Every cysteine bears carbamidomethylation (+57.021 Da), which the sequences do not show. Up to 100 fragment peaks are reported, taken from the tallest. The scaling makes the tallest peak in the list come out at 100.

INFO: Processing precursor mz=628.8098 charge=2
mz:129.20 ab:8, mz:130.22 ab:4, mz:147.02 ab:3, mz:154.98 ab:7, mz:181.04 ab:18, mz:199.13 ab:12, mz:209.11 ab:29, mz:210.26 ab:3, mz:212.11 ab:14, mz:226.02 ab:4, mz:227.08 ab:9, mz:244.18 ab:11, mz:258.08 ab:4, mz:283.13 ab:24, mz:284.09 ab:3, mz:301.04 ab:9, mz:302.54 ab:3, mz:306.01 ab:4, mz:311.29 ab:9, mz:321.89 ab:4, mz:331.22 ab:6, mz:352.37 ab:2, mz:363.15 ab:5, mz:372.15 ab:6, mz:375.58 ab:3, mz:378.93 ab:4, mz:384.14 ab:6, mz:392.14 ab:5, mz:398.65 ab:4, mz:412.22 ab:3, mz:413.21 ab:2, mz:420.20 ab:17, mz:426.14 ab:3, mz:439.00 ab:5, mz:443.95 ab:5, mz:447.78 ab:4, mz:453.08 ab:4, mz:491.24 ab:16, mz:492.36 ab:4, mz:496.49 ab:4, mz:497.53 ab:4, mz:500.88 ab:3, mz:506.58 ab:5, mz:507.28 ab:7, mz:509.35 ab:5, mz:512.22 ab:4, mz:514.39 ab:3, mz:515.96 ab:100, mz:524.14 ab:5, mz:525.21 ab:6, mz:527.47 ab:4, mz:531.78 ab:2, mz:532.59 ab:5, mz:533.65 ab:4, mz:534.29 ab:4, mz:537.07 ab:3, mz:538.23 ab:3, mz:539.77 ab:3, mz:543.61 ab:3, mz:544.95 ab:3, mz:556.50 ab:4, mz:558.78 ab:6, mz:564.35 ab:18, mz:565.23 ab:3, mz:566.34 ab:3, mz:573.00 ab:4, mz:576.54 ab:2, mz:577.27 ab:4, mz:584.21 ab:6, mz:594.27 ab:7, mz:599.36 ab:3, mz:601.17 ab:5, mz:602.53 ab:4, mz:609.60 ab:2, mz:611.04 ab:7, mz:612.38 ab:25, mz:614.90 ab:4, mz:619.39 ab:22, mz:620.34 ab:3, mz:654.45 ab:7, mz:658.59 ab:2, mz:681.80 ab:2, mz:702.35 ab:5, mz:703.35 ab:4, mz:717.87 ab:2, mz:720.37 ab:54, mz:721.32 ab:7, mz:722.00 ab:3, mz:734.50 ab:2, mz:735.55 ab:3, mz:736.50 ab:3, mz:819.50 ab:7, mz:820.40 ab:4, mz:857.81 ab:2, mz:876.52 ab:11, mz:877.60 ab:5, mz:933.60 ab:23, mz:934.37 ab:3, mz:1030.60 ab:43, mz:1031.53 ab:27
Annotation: y2 +PK at 244.18 | y3 +S at 331.22 | y6 +SSN at 619.39 | y7 +T at 720.37 | y8 +V at 819.50 | y9 +G at 876.52 | y10 +G at 933.60 | y11 +P at 1030.60 | y11^2+ at 515.96 | y12^2+ +P at 564.35 | b2 +EP at 227.08 | y1-H2O at 129.20 | b2-H2O at 209.11 | b4-H2O at 363.15 | b5-H2O at 420.20 | a2 at 199.13 | y7 iso1 at 721.32 | y8 iso1 at 820.40 | y9 iso1 at 877.60 | y11 iso1 at 1031.53
Suggested sequence: EPPGGVTSSNSPK [0.99]
Mods: none
Elemental formula: C52H85N15O21
Monoisotopic mass: 1255.6044 Da
Precursor mass error: +0.5 ppm
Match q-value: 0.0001
Neutral mass: 1255.605 Da
Order not fixed by the main ion series: S8-N10, P12-K13

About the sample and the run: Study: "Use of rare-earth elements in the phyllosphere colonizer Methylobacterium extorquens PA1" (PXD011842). The sample derives from Methylorubrum extorquens PA1. The sample: strain: PA1; material: bacterial cells; setting: in planta (Arabidopsis thaliana phyllosphere). Digested with trypsin. Run on Orbitrap Fusion, fragmented with HCD. Low-resolution MS/MS; allow 0.5 m/z on fragment masses.